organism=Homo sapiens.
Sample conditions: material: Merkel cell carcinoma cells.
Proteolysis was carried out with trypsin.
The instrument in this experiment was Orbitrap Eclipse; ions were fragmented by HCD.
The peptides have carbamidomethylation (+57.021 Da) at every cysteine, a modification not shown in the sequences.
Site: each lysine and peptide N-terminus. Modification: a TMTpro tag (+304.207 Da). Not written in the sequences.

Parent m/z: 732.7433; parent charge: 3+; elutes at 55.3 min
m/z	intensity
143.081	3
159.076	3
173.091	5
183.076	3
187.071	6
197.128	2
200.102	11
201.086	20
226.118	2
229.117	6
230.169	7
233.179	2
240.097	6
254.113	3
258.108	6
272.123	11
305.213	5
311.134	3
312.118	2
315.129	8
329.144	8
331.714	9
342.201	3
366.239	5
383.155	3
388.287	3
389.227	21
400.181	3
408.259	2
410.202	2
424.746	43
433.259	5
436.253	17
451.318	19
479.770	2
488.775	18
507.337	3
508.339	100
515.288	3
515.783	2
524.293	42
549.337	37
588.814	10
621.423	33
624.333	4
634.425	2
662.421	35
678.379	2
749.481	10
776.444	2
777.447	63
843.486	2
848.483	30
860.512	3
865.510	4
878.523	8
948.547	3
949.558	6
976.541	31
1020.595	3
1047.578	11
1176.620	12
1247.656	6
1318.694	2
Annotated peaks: 451.318 (y1), 508.339 (y2), 621.423 (y3), 749.481 (y4), 878.523 (y5), 949.558 (y6), 1020.595 (y7), 436.253 (b1), 549.337 (b2), 662.421 (b3), 777.447 (b4), 848.483 (b5), 976.541 (b6), 1047.578 (b7), 1176.620 (b8), 1247.656 (b9), 1318.694 (b10), 860.512 (y5-H2O), 408.259 (a1), 634.425 (a3), 948.547 (a6), 143.081 (internal AA), 159.076 (internal DA-CO), 173.091 (internal AE-CO), 183.076 (internal AE-H2O), 187.071 (internal DA), 200.102 (internal AQ), 201.086 (internal AE), 229.117 (internal ID), 240.097 (internal EQ-H2O), 254.113 (internal AEA-H2O), 258.108 (internal EQ), 272.123 (internal AEA), 311.134 (internal QAE-H2O), 315.129 (internal DAQ), 329.144 (internal QAE), 342.201 (internal LID), 400.181 (internal AQAE), 305.213 (whole tag)
Proposed peptide: MLIDAQAEAAEQLGK (prob. 99%)
Mods: only the fixed ones; Precursor error: -1.7 ppm; Cleavages seen: 14 of 14; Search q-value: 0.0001; Organism: Homo sapiens; Order not fixed by the main ion series: none